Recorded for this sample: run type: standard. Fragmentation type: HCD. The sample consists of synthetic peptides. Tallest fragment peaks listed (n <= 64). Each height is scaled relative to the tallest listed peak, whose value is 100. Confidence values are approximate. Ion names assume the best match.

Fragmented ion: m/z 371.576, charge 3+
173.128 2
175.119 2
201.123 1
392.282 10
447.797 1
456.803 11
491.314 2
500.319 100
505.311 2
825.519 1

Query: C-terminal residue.
Arginine, symbol R.

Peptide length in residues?
A total of 9 residues.

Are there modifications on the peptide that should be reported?
No modifications to list.

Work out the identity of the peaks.
175.119 y1+, 392.282 y6++, 456.803 y7++, 500.319 y8++, 201.123 b2+, 825.519 b7+, 447.797 y7-H2O++, 491.314 y8-H2O++, 173.128 a2+

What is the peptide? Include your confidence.
ISELRLILR (prob. 99%)

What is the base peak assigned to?
The m/z 500.319 peak is y8++, meaning the last 8 residues (SELRLILR), charge 2+.

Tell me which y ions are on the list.
y1, y6, y7 and y8.

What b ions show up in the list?
b2 and b7.

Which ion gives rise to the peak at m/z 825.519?
The m/z 825.519 peak is b7+, meaning the first 7 residues (ISELRLI), charge 1+.